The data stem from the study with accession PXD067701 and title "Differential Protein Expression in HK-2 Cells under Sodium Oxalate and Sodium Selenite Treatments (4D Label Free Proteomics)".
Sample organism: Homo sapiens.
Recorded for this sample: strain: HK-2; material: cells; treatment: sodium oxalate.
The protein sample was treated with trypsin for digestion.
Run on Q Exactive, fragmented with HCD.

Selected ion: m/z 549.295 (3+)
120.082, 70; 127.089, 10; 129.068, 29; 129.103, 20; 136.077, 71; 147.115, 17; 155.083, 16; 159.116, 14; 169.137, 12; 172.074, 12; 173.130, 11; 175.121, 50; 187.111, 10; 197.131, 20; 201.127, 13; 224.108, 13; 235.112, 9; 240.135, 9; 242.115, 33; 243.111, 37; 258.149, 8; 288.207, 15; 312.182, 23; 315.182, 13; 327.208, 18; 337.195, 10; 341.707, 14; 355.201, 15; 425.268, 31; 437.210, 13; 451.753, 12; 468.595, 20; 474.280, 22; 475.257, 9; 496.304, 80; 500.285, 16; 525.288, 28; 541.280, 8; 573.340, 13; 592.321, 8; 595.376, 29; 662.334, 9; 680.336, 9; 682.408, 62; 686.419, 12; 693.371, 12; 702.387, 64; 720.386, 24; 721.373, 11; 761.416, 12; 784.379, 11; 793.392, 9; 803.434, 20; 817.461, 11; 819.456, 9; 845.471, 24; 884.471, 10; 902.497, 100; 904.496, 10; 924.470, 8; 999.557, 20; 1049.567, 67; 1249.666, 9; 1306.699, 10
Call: AGNPGSLFGYSVALHR
Estimated confidence: 99%
Close rivals: none
Chemical formula: C74H112N22O21
Protein: Integrin alpha-3 (ITGA3, P26006)
Protein positions: 45-60
Assigned peaks: 120.08 = imm(F) | 127.09 = internal-PG-CO | 129.07 = b2 | 136.08 = imm(Y) | 155.08 = internal-PG | 159.12 = internal-SV-CO | 172.07 = internal-GN | 173.13 = internal-SL-CO | 175.12 = y1 | 187.11 = internal-SV | 201.13 = internal-SL | 224.11 = internal-PGS-H2O | 240.14 = internal-GSL-H2O | 242.12 = internal-PGS | 243.11 = b3 | 258.15 = internal-GSL | 312.18 = y2 | 341.71 = y6^2+ | 355.20 = internal-PGSL | 425.27 = y3 | 451.75 = y8^2+ | 468.60 = y13^3+ | 496.30 = y4 | 525.29 = y9^2+ | 595.38 = y5 | 682.41 = y6 | 693.37 = y13-H2O^2+ | 702.39 = y13^2+ | 784.38 = b9-NH3 | 845.47 = y7 | 902.50 = y8 | 1049.57 = y9 | 1306.70 = y12